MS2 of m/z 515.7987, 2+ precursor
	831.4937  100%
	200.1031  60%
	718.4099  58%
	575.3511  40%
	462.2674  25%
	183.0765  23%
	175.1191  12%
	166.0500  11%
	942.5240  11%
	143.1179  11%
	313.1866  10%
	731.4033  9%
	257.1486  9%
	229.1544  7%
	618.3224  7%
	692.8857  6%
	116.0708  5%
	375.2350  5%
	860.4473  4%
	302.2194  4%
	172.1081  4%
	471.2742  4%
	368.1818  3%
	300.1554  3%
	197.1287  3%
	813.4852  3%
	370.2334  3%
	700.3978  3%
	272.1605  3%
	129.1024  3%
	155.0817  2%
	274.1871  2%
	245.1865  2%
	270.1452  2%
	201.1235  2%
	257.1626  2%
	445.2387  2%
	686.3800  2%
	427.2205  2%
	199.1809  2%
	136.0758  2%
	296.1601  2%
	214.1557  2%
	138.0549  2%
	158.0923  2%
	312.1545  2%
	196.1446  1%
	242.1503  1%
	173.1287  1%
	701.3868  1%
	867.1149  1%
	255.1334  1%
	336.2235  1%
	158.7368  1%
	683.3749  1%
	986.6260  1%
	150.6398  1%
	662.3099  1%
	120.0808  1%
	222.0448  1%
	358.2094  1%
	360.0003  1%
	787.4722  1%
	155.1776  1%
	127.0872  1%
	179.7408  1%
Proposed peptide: unidentified
Precursor neutral mass: 1029.583 Da

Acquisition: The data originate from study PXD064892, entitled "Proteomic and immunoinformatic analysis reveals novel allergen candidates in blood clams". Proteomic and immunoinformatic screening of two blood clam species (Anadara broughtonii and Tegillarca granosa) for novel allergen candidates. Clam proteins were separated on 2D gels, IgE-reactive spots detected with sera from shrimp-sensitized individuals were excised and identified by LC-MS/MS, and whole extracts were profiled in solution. Digested with trypsin. Measurements were performed with Orbitrap Exploris 240 as the instrument.